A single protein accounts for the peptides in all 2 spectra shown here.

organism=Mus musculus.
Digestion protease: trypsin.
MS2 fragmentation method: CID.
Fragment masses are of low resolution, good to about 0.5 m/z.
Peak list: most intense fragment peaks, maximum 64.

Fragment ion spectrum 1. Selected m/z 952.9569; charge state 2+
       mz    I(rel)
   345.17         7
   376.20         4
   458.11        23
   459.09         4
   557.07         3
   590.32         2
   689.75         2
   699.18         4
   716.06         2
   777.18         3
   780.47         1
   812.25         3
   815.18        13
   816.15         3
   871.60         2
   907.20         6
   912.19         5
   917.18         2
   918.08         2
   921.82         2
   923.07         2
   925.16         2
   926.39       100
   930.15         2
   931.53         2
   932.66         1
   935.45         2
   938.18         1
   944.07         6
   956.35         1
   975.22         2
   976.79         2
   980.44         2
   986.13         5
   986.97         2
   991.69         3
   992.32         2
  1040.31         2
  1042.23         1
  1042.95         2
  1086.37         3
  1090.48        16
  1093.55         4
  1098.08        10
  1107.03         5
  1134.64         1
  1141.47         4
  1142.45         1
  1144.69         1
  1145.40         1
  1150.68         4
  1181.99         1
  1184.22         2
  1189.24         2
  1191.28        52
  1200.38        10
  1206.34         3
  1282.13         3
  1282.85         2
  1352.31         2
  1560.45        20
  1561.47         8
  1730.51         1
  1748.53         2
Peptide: [TMT6plex]-DPQELYDVYC[Carbamidomethyl]FAR (confidence 0.99)
Ion assignments: 345.17 is b1, 376.20 is y3-17, 812.25 is b5, 815.18 is y6, 816.15 is y6 13C, 912.19 is y7-18, 930.15 is y7, 975.22 is b6, 1090.48 is b7, 1206.34 is y9, 1560.45 is y12, 1561.47 is y12 13C

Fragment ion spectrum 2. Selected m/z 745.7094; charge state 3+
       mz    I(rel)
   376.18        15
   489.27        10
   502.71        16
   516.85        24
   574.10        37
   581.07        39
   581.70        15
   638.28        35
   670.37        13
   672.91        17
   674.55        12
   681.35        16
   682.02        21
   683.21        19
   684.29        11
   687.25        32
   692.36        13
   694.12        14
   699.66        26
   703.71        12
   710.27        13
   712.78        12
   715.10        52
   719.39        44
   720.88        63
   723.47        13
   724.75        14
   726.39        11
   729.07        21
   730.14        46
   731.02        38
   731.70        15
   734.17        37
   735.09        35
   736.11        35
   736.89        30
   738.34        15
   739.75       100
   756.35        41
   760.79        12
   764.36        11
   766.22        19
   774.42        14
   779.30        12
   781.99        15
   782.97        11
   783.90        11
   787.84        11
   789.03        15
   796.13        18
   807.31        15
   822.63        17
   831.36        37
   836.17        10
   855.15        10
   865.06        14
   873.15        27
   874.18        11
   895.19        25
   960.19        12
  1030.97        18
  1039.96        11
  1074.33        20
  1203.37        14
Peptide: [TMT6plex]-FINSFGHENSWIGLNDR (confidence 0.99)
Ion assignments: 516.85 is b7^2 or y4, 574.10 is y5, 581.07 is b8^2, 638.28 is b9^2, 687.25 is y6, 739.75 is p-18^3, 831.36 is b12^2, 873.15 is y7 or y15^2, 895.19 is b6, 960.19 is y8, 1030.97 is b16^2, 1074.33 is y9, 1203.37 is y10

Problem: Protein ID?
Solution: Neurocan core protein (Ncan, P55066).

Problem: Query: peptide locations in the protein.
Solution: DPQELYDVYCFAR (243-255), FINSFGHENSWIGLNDR (1086-1102).

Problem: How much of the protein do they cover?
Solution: 2% (30 of 1268 residues).